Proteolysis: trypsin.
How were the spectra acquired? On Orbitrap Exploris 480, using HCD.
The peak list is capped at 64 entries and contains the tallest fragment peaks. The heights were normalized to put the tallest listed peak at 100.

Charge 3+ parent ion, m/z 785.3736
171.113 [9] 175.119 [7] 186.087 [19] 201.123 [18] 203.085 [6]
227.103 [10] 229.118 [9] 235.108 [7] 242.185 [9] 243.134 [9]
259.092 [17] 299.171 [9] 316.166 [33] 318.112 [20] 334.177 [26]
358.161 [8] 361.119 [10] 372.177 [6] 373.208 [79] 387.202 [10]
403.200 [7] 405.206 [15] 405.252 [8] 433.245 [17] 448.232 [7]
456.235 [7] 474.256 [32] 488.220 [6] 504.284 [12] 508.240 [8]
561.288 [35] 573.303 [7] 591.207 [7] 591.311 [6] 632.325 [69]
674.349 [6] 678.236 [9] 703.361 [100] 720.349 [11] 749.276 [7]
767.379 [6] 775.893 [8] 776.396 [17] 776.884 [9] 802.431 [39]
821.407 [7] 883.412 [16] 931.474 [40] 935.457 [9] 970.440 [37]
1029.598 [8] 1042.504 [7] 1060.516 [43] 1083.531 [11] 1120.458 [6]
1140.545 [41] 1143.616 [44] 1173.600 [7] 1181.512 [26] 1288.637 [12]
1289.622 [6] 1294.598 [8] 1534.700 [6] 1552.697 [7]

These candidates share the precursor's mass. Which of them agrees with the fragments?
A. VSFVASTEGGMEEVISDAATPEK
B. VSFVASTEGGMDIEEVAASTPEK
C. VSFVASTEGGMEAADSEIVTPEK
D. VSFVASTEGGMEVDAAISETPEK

It's B: VSFVASTEGGMDIEEVAASTPEK. b and y ions matched to peaks: 10 for A, 18 for B, 9 for C and 11 for D.

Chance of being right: 99%
Peak identities: 373.21 = y3; 474.26 = y4; 561.29 = y5; 632.33 = y6; 703.36 = y7; 802.43 = y8; 931.47 = y9; 1060.52 = y10; 1173.60 = y11; 1288.64 = y12; 334.18 = b3; 433.25 = b4; 504.28 = b5; 591.31 = b6; 821.41 = b8; 1181.51 = b12; 1294.60 = b13; 1552.70 = b15; 229.12 = y4-NH3++; 1042.50 = y10-H2O; 316.17 = b3-H2O; 573.30 = b6-H2O; 674.35 = b7-H2O; 405.25 = a4; 171.11 = internal-VA; 227.10 = internal-PE; 235.11 = internal-SF; 243.13 = internal-IE; 259.09 = internal-EE; 358.16 = internal-DIE; 361.12 = internal-GGMD; 372.18 = internal-IEE